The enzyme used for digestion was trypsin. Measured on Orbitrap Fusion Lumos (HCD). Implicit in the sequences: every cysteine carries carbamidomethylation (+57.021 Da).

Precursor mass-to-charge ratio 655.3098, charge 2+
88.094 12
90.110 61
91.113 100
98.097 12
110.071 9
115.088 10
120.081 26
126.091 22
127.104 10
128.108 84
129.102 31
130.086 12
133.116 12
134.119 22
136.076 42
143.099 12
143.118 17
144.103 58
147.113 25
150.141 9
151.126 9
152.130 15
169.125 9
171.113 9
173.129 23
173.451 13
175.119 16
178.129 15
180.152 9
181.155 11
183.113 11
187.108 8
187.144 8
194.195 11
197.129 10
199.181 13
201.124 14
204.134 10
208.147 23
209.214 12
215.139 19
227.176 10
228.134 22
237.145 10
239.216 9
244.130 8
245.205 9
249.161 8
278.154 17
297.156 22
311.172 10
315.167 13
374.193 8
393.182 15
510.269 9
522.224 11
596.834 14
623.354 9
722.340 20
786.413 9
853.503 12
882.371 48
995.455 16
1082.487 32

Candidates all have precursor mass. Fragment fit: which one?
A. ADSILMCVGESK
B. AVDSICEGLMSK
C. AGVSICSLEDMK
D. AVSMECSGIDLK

(C)

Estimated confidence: 99%
Explained peaks: y7 (882.371); y9 (1082.487); y1-H2O (129.102); y1 (147.113); b4-H2O (297.156); b3 (228.134); y6 (722.340); y2 (278.154); y8 (995.455); y3 (393.182); b4 (315.167); y1-NH3 (130.086); y4 (522.224); int(GVS) (244.130)